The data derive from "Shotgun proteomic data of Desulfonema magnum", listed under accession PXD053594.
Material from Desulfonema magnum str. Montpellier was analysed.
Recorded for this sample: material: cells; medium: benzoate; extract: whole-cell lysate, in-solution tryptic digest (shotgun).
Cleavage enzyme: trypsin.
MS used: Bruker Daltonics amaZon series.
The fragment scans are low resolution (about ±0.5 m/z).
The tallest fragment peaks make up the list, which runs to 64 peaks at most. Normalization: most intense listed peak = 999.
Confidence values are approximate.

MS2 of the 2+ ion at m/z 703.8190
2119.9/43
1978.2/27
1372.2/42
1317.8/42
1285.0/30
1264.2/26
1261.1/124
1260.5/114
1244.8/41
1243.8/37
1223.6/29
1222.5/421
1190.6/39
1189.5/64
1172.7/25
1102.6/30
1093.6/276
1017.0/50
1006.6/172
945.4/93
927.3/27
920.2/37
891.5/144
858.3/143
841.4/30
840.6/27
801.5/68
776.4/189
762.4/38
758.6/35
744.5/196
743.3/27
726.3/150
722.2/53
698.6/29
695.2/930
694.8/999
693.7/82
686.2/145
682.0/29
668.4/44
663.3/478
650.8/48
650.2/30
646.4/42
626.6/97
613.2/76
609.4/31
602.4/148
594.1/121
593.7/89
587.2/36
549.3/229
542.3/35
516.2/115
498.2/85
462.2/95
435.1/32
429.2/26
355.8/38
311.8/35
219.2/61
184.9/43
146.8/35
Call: ALESDDLNSDEAK (0.99)
Modified residues: none; Calculated mass: 1405.6209 Da; Precursor mass error: +1.8 ppm; Bonds covered: 11 of 12; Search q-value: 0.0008; Protein's organism: Desulfonema magnum; Observed mass: 1405.623 Da; Stretches of unproven order: D10-E11
Fragment annotation: 462.2 = y4, 498.2 = b5-18, 516.2 = b5, 549.3 = y5, 613.2 = b6-18, 646.4 = y6-17, 663.3 = y6, 668.4 = y12^2, 694.8 = precursor-18^2, 726.3 = b7-18, 744.5 = b7, 776.4 = y7, 841.4 = b8-17, 858.3 = b8, 891.5 = y8, 927.3 = b9-18, 945.4 = b9, 1006.6 = y9, 1093.6 = y10, 1189.5 = b11, 1190.6 = b11 iso1, 1222.5 = y11, 1223.6 = y11 iso1, 1260.5 = b12